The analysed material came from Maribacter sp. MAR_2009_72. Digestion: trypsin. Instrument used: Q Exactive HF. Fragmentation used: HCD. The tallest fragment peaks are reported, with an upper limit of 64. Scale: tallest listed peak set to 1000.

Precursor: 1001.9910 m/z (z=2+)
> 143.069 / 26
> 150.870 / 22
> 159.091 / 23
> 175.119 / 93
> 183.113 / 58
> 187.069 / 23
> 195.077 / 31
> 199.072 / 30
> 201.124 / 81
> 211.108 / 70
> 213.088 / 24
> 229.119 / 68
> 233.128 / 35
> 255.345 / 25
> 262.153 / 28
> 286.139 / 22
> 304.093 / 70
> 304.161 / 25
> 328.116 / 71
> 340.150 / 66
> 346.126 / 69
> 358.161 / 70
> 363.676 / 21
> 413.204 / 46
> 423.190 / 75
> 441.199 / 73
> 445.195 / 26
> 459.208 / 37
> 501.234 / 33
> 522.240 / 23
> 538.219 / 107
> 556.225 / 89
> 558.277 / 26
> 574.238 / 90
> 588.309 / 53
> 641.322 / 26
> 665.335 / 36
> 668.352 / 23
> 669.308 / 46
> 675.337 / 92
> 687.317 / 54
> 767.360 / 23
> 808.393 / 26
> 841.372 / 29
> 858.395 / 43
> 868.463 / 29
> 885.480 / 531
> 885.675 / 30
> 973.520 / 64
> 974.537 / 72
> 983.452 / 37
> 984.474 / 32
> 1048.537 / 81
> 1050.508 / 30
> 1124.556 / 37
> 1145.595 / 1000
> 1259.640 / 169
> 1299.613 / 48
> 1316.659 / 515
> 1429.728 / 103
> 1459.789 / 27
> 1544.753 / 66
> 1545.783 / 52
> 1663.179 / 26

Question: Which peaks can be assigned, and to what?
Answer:
175.119 y1
201.124 a2
211.108 b2-18
229.119 b2
286.139 int. DIG
304.161 y2
328.116 int. ETD-18
340.150 b3-18
346.126 int. ETD
358.161 b3
441.199 b4-18
445.195 int. VETD
459.208 b4
556.225 b5-18
574.238 b5
588.309 y5
669.308 b6-18
675.337 y6
687.317 b6
858.395 b8
868.463 y8-17
885.480 y8
1048.537 y9
1145.595 y10
1259.640 y11
1316.659 y12
1429.728 y13
1544.753 y14

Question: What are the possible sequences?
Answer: EVETDIGNPYPLSGNLER
Match confidence: 99%